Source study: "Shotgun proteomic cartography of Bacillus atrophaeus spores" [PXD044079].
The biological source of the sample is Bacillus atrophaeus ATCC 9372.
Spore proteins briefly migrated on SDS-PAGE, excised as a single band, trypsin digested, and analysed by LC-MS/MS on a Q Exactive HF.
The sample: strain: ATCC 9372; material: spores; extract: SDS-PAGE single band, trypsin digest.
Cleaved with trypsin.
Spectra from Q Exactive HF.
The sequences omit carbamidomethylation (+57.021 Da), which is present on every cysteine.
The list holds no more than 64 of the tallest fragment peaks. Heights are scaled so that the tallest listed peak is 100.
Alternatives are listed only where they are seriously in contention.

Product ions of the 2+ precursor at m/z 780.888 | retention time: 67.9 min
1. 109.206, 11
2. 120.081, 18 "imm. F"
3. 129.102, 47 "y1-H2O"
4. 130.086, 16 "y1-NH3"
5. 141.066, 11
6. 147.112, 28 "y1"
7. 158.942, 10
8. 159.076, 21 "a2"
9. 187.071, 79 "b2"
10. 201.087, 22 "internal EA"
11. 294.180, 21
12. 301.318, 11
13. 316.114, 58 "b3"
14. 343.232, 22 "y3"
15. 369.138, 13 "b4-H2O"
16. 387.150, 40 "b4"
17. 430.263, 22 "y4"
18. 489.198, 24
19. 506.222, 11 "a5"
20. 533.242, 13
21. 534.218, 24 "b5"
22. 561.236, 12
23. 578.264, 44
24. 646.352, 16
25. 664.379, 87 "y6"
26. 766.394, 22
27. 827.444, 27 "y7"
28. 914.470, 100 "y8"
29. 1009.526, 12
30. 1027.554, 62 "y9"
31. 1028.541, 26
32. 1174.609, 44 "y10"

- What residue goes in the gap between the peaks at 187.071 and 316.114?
  gap=129.043; residue=glutamate (E); residue mass=129.043

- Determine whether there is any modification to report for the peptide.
  Modifications to report: none.

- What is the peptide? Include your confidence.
  GEEAFISYPHSPVK [99%]

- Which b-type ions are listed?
  b2, b3, b4 and b5.

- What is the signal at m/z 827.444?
  m/z 827.444: y7, the last 7 residues (YPHSPVK), charge 1+.